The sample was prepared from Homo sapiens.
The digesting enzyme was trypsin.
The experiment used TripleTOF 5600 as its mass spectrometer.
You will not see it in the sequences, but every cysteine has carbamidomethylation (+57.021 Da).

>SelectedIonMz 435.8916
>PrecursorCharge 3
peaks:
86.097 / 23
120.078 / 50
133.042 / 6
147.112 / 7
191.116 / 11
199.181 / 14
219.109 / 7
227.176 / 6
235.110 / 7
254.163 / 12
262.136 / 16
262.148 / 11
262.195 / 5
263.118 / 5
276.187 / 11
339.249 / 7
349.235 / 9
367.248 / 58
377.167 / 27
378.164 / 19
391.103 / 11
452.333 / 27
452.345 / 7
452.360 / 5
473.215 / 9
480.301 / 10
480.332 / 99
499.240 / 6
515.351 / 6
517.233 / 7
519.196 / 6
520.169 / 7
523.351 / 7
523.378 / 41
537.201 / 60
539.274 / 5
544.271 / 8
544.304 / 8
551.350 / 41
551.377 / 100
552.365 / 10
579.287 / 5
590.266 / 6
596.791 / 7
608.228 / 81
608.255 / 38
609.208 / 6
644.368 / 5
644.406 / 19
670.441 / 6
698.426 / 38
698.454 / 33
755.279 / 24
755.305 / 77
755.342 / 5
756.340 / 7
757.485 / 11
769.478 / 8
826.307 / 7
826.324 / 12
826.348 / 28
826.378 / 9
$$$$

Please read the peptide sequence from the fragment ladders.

Precursor record: m/z 435.8916 | charge 3+ | neutral mass 1304.653 Da.

y series, C-terminal residue first, counted from water plus a proton (19.018):
y1 147.112: +128.094 = K
y2 262.136: +115.024 = D
y3 377.167: +115.031 = D
y4 537.201: +160.034 = C(+57.02)
y5 608.228: +71.027 = A
y6 755.305: +147.077 = F
y7 826.348: +71.043 = A
Step from the last y ion to MH+: 479.31 = a gap, not read here

b-ion ladder, read starting at the N-terminus, from a single proton (1.007):
b2 254.163: +253.156 = a gap that may be P + R (this step gives no order)
b3 367.248: +113.085 = L/I
b4 480.332: +113.084 = L/I
b5 551.377: +71.045 = A
b6 698.426: +147.049 = F
b7 769.478: +71.052 = A

From these steps alone: [gap 253.156]LLAFACDDK. Each L may be isoleucine.

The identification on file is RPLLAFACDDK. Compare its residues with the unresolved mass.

- RP: calculated 253.154, observed 253.156
Whole peptide: calculated 1304.655 Da, measured 1304.653.

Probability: 0.99
Fragment annotation: 86.10 is imm L/I | 120.08 is imm F | 133.04 is imm C(cam) | 147.11 is y1 | 199.18 is int LL-CO | 227.18 is int LL | 254.16 is b2 | 262.14 is y2 | 276.19 is b5^2+ | 339.25 is a3 | 349.24 is b3-H2O | 367.25 is b3 | 377.17 is y3 | 452.33 is a4 | 480.33 is b4 | 519.20 is y4-H2O | 520.17 is y4-NH3 | 537.20 is y4 | 551.38 is b5 | 608.23 is y5 | 670.44 is a6 | 698.43 is b6 | 755.31 is y6 | 769.48 is b7 | 826.35 is y7